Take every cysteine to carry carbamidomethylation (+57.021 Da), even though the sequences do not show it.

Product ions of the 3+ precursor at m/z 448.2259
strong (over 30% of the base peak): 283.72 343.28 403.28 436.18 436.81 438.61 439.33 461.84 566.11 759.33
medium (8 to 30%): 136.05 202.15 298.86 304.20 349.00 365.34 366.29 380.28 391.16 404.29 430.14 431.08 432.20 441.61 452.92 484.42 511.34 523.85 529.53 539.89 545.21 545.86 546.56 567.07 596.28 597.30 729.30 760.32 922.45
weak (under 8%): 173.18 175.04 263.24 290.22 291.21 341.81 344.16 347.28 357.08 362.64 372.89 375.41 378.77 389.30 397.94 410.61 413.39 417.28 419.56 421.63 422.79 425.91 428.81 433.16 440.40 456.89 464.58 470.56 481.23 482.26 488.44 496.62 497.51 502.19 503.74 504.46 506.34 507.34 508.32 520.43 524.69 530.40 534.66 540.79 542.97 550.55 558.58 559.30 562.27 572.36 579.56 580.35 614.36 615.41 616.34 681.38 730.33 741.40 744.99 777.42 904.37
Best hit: EKQLDYYVER (confidence 0.99)
Modifications: none | Chemical formula: C60H91N15O20 | Share of listed intensity explained: 40% | Cleavages seen: 4 of 9 | Measured neutral mass: 1341.656 Da | Stretches of unproven order: E1-D5, E9-R10
Interpreted peaks: 136.05 = imm. Y; 202.15 = y_3++; 283.72 = y_4++; 298.86 = b_5-H2O++; 304.20 = y_2; 365.34 = y_5++; 380.28 = b_6-H2O++; 403.28 = y_3; 404.29 = y_3 isotope; 461.84 = b_7-H2O++; 511.34 = b_8-H2O++; 566.11 = y_4; 567.07 = y_4 isotope; 596.28 = b_5-H2O; 597.30 = b_5-H2O isotope; 614.36 = b_5; 729.30 = y_5; 730.33 = y_5 isotope; 777.42 = b_6; 922.45 = b_7-H2O

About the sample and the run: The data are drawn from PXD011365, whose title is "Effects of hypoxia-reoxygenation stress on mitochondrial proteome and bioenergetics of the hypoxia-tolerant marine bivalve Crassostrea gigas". Sample: Magallana gigas. Experimental condition: material: gill mitochondria; extract: phosphoprotein-enriched mitochondrial proteins. Digestion was done with trypsin. Low-resolution MS/MS; allow 0.5 m/z on fragment masses.